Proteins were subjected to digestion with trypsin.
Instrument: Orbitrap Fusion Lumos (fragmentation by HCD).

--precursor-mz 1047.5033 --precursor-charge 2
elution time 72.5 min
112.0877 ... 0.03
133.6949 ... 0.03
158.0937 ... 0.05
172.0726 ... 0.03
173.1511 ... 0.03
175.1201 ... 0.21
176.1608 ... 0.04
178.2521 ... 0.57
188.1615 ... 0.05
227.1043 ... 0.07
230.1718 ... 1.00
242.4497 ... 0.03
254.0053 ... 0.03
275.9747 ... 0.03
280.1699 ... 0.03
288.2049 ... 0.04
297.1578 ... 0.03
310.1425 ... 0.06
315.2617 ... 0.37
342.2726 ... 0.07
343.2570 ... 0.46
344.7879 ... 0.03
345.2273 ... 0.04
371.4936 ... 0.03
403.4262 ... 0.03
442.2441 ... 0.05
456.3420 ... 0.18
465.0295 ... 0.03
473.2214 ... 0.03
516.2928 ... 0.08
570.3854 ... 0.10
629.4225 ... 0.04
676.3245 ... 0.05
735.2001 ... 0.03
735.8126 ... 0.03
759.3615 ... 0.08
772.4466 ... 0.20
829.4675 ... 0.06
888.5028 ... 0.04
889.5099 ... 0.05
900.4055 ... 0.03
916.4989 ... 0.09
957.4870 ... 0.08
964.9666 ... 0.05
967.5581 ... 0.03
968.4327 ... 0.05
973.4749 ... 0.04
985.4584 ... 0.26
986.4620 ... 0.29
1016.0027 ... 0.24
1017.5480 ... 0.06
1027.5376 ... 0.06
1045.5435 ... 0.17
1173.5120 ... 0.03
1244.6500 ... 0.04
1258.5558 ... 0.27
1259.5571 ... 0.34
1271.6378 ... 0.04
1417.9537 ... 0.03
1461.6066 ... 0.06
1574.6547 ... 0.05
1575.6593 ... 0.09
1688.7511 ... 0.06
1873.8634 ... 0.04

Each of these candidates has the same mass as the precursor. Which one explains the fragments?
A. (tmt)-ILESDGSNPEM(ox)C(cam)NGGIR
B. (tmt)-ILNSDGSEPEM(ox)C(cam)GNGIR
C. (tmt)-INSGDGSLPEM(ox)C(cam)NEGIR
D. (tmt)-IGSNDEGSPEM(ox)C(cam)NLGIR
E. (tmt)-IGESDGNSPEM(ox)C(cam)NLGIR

B
How many b and y ions does each candidate match? 9 for A, 13 for B, 4 for C, 4 for D and 4 for E.

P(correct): 99%
Interpreted peaks:
175.1201: y(1) +R
288.2049: y(2) +I
345.2273: y(3) +G
516.2928: y(5) +GN
676.3245: y(6) +C(cam)
343.2570: b(1) +(tmt)-I
456.3420: b(2) +L
570.3854: b(3) +N
772.4466: b(5) +SD
829.4675: b(6) +G
916.4989: b(7) +S
1045.5435: b(8) +E
1271.6378: b(10) +PE
158.0937: y(1)-NH3
442.2441: y(4)-NH3
759.3615: y(7)-CH4SO
985.4584: y(9)-CH4SO
1258.5558: y(12)-CH4SO
1574.6547: y(15)-CH4SO
1027.5376: b(8)-H2O
315.2617: a(1)
888.5028: a(7)
1017.5480: a(8)
112.0877: immonium R-NH3
230.1718: tag ion
986.4620: y(9)-CH4SO iso1
1259.5571: y(12)-CH4SO iso1